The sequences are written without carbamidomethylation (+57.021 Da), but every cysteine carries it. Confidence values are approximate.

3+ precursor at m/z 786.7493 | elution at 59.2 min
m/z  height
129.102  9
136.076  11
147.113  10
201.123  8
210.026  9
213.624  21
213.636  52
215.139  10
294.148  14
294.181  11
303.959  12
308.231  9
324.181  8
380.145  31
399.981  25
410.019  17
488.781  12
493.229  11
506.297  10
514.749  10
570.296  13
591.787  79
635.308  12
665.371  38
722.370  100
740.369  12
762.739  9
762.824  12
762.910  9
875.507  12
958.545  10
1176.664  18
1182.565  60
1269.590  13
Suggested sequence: RQPPVSPLTLSPGPEAHQGFSR (probable)
Elemental formula: C104H164N32O31
Calculated mass: 2357.2240 Da
Matched intensity: 41%
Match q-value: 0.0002
From protein: CREB-regulated transcription coactivator 3 (Crtc3, Q91X84)
Taxon: Mus musculus
Observed mass: 2357.226 Da
Stretches of unproven order: R1-S6, P7-L8, P12-G13, P14-R22
Annotated peaks: 294.181 internal PPV, 324.181 b6-H2O^2+, 488.781 b9^2+, 514.749 y9^2+, 591.787 y11^2+, 635.308 y12^2+, 665.371 b6, 875.507 b8, 958.545 b9-H2O, 1176.664 b11, 1182.565 y11, 1269.590 y12

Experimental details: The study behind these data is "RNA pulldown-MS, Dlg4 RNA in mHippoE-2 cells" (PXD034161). The sample analysed here came from Mus musculus. The study seeks RNA-binding proteins that prefer m6A-modified RNA, using a biotinylated RNA bait from a known m6A site in the Dlg4 (PSD-95) mRNA 3'-UTR. Lysates of a mouse hippocampal cell line were pulled down with m6A-RNA, unmodified A-RNA or no RNA, and the eluates were compared by proteomics. Conditions of this sample: strain: mHippoE-2; material: hippocampal cell line lysate; extract: RNA pulldown, streptavidin-agarose, biotin elution. The peptides come from proteins digested with trypsin. Note that the instrument was Q Exactive HF.